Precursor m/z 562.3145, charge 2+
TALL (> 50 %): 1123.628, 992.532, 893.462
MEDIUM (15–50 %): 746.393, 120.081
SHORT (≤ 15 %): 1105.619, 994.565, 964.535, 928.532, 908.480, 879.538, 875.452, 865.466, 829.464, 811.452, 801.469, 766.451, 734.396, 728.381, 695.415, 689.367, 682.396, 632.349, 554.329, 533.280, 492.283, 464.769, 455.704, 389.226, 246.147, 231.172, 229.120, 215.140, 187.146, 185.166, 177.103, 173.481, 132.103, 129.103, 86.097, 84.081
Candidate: KM(ox)LSGVGGFVL
Match probability: 0.99
Not ruled out: none in contention
Modified residues: oxidation on M2 | Elemental formula: C51H86N12O14S | Calculated monoisotopic mass: 1122.6107 Da | Precursor error: +3.3 ppm | Matched intensity: 88% | Cleavages seen: 7 of 10 | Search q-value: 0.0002 | Measured neutral mass: 1122.614 Da | Stretches of unproven order: K1-L3, S4-G5
What each peak is: 1123.628 is precursor, 893.462 is b9, 992.532 is b10, 120.081 is immonium F, 746.393 is b8, 86.097 is immonium L/I, 964.535 is a10, 829.464 is b9-CH4SO, 865.466 is a9, 231.172 is y2, 132.103 is y1, 84.081 is immonium K-NH3, 632.349 is b6, 682.396 is b8-CH4SO, 928.532 is b10-CH4SO, 689.367 is b7, 533.280 is b5, 875.452 is b9-H2O, 389.226 is b3, 728.381 is b8-H2O, 492.283 is y5

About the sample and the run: The sample was taken from Homo sapiens. Sample details: run type: fraction series; strain: SK-N-MC expressing HLA-A*02:01; material: cells; health: Ewing sarcoma; treatment: untreated; extract: HLA class I peptides (bb7.2 immunoprecipitation); fraction: 4. Data were acquired on peptides that had not been treated with a protease. Note that the instrument was Orbitrap Fusion.